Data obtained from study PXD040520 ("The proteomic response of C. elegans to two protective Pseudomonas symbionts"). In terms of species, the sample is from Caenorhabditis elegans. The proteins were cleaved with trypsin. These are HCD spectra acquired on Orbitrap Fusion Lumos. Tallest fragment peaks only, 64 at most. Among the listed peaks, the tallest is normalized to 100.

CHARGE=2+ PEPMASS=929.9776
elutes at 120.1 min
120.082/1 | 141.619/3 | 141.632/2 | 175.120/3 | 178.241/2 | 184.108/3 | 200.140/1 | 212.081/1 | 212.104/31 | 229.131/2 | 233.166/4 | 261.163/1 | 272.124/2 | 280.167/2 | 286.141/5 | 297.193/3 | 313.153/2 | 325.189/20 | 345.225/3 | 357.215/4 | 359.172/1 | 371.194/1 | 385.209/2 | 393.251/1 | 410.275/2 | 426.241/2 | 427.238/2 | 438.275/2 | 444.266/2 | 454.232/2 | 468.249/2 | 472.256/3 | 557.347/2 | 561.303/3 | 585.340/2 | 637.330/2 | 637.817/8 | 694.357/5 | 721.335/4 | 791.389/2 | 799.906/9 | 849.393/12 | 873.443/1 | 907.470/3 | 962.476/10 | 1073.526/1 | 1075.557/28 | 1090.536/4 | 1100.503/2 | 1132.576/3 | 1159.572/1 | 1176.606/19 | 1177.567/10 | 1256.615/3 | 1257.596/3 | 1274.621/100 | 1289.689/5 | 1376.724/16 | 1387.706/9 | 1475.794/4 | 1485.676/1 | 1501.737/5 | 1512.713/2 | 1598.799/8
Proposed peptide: LFPNLPSQIQC(cam)SEAVR
Match probability: 99%
Precursor error: -0.0 ppm
Share of listed intensity explained: 68%
Bond coverage: 13 of 15
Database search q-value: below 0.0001
Protein match: CC domain-containing protein (CELE_Y51H7C.13, A0A7R9SVJ0)
Location: 296-311
Residues whose order the peaks leave open: S12-E13, A14-V15
Marked peaks: 120.082 F immonium | 175.120 y1 | 184.108 internal PN-CO | 212.104 internal PN | 233.166 a2 | 261.163 b2 | 313.153 internal PSQ | 325.189 internal PNL | 345.225 y3 | 359.172 internal FPN | 472.256 b4 | 557.347 a5 | 561.303 y5 | 585.340 b5 | 637.330 internal PNLPSQ | 637.817 y11(2+) | 694.357 y12(2+) | 721.335 y6 | 791.389 y14-NH3(2+) | 799.906 y14(2+) | 849.393 y7 | 873.443 y15(2+) | 962.476 y8 | 1090.536 y9 | 1159.572 y10-H2O | 1177.567 y10 | 1256.615 y11-H2O | 1257.596 y11-NH3 | 1274.621 y11 | 1387.706 y12 | 1501.737 y13 | 1598.799 y14
Likely interfering peptide: LGDVVSITPAPNLSYGTR (2+, m/z 930.50): 286.141 b3 | 385.209 b4 | 907.470 y8 | 1075.557 y10 | 1176.606 y11 | 1289.689 y12 | 1376.724 y13 | 1475.794 y14